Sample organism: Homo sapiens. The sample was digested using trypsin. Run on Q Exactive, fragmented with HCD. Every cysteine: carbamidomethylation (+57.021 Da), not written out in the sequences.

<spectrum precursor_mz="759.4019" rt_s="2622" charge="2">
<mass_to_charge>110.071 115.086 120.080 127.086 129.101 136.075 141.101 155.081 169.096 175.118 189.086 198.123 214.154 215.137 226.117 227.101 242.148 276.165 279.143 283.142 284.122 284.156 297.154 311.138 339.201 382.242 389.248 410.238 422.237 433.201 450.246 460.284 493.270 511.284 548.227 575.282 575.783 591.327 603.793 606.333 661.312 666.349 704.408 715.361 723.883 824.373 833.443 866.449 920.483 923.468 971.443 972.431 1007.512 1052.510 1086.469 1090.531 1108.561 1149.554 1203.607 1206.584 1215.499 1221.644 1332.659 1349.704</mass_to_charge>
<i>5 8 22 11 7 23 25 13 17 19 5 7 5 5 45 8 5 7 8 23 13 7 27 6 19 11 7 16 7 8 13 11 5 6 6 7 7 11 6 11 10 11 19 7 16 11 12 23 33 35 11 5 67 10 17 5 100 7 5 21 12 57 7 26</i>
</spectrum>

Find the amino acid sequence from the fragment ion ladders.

The uncharged mass of the precursor at m/z 759.4019 (2+) is 1516.789 Da.

y ladder (C-terminus first), start = water + proton (19.018):
y1 175.118: +156.100 = R
y2 276.165: +101.047 = T
y3 389.248: +113.083 = L/I
y4 460.284: +71.036 = A
y5 591.327: +131.043 = M
y6 704.408: +113.081 = L/I
y7 833.443: +129.035 = E
y8 920.483: +87.040 = S
y9 1007.512: +87.029 = S
y10 1108.561: +101.049 = T
y11 1221.644: +113.083 = L/I
y12 1349.704: +128.060 = Q
Interval from the last y ion to the full peptide (MH+): 168.09 = a gap consistent with A + P

b series, read from the N-terminus, beginning at a proton (1.007):
b2 169.096: +168.089 = a gap consistent with A + P
b3 297.154: +128.058 = Q
b4 410.238: +113.084 = L/I
b5 511.284: +101.046 = T

Partial sequence: [168.089 Da]QLTSSELMALTR. Each L may be isoleucine.

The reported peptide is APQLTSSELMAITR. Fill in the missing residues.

168.089 = AP (calculated 168.090)
The whole peptide comes to 1516.792 Da, against 1516.789 measured.

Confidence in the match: 99%
Assigned peaks:
a2 141.101
b2 169.096
y1 175.118
int(PQ-CO) 198.123
int(QL-CO) 214.154
int(LT) 215.137
int(PQ) 226.117
int(QL) 242.148
y2 276.165
b3-H2O 279.143
b3 297.154
int(PQL) 339.201
a4 382.242
y3 389.248
b4 410.238
y4 460.284
b5-H2O 493.270
b5 511.284
y5 591.327
y12-H2O++ 666.349
y6 704.408
y13-NH3++ 715.361
y13++ 723.883
y7 833.443
y8 920.483
y9 1007.512
y10 1108.561
y11 1221.644
y12 1349.704
Probably co-isolated: TSLEDFYLDEER (2+, m/z 758.84): b2 189.086, y3 433.201, y4 548.227, y5 661.312, y6 824.373, y7 971.443, y8 1086.469